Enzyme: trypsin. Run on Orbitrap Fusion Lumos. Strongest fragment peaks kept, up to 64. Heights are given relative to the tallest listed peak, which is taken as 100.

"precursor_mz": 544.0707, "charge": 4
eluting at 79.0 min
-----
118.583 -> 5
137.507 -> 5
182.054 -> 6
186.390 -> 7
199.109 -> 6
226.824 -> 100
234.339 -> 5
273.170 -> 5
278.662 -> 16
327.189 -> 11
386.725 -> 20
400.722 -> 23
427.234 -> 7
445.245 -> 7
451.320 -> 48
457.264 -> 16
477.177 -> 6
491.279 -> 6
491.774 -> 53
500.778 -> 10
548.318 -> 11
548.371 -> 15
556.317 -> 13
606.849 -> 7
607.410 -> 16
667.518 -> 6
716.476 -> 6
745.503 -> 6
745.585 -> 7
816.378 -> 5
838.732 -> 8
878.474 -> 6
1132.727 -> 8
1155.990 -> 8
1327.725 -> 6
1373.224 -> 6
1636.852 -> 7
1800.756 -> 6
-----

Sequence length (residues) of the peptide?
It contains 14 residues.

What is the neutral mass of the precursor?
2172.254 Da, from (m/z − 1.00728) × 4.

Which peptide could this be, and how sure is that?
[TMTpro]-HNPFLSLVPEQGVK[TMTpro]
Estimated confidence: 99%

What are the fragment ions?
y_1 = 451.320 | y_3 = 607.410 | b_2 = 556.317 | b_2 2+ = 278.662 | b_3 2+ = 327.189 | b_4 2+ = 400.722 | b_5 2+ = 457.264 | b_6 2+ = 500.778 | b_6-H2O 2+ = 491.774 | b_7-H2O 2+ = 548.318 | internal-PFLS = 445.245